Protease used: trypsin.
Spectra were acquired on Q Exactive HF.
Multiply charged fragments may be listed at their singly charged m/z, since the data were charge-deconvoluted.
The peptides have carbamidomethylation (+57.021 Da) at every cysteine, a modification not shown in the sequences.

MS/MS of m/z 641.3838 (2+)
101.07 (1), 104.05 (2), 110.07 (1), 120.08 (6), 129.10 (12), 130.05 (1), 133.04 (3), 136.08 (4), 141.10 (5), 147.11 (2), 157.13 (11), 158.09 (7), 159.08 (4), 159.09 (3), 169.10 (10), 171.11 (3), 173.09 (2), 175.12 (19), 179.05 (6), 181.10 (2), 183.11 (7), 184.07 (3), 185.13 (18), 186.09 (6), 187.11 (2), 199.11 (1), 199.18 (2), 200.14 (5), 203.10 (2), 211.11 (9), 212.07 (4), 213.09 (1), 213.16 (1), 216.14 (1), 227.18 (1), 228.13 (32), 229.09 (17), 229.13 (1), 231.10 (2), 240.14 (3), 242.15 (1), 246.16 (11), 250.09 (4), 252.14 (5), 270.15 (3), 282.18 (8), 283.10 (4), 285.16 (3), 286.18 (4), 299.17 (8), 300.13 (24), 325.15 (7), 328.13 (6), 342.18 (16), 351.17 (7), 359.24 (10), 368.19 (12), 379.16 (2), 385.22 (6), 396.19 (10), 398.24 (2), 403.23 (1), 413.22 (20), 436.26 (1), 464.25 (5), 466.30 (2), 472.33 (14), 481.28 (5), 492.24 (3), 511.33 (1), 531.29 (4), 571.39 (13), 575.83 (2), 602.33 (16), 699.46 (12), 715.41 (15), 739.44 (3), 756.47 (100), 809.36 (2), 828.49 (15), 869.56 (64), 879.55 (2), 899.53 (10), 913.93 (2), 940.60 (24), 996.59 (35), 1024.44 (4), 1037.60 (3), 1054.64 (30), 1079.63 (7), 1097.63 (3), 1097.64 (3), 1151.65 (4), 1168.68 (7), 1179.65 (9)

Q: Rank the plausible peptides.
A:
* INNALGQVLLAR [99%]

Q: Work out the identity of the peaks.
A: 101.07 [immonium Q]; 157.13 [internal AL-CO]; 158.09 [y1-NH3]; 171.11 [internal LG]; 175.12 [y1]; 185.13 [internal AL]; 186.09 [internal NA]; 199.18 [internal LL-CO]; 200.14 [a2]; 211.11 [b2-NH3]; 213.16 [internal VL]; 227.18 [internal LL]; 228.13 [b2]; 229.09 [internal NN]; 242.15 [internal ALG]; 246.16 [y2]; 285.16 [internal GQV]; 299.17 [internal NAL]; 300.13 [internal NNA]; 325.15 [b3-NH3]; 342.18 [b3]; 359.24 [y3]; 385.22 [a4]; 396.19 [b4-NH3]; 398.24 [internal LGQV]; 413.22 [b4]; 472.33 [y4]; 571.39 [y5]; 699.46 [y6]; 739.44 [y7-NH3]; 756.47 [y7]; 869.56 [y8]; 940.60 [y9]; 1054.64 [y10]; 1151.65 [y11-NH3]; 1168.68 [y11]